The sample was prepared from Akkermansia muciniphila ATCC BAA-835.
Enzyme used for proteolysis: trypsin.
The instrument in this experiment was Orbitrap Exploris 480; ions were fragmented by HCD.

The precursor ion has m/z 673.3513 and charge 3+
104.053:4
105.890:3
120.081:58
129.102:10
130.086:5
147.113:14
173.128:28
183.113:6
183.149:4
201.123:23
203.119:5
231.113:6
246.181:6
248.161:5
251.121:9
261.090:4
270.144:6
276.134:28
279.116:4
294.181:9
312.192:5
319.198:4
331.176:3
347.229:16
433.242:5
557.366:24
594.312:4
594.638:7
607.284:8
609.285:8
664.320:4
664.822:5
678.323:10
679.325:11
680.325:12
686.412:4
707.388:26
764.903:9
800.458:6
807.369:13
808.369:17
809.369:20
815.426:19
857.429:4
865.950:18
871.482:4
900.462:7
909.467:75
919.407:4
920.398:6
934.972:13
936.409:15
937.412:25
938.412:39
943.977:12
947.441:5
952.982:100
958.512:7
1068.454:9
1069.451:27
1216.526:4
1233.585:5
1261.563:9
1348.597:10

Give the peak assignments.
129.10 y1-H2O | 130.09 y1-NH3 | 147.11 y1 | 173.13 a2 | 183.11 b2-H2O | 201.12 b2 | 246.18 y2 | 270.14 b3-H2O | 294.18 int(PIT-H2O) | 312.19 int(PIT) | 347.23 y3 | 557.37 y5 | 686.41 y6 | 707.39 y13^2+ | 764.90 y14^2+ | 800.46 y7 | 815.43 y15^2+ | 857.43 y16-NH3^2+ | 865.95 y16^2+ | 871.48 y8 | 900.46 y17-H2O^2+ | 909.47 y17^2+ | 943.98 y18-H2O^2+ | 947.44 b9 | 952.98 y18^2+ | 958.51 y9

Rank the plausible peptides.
{"ISSTTDARDLSANEPITVK": "near certain, 99%"}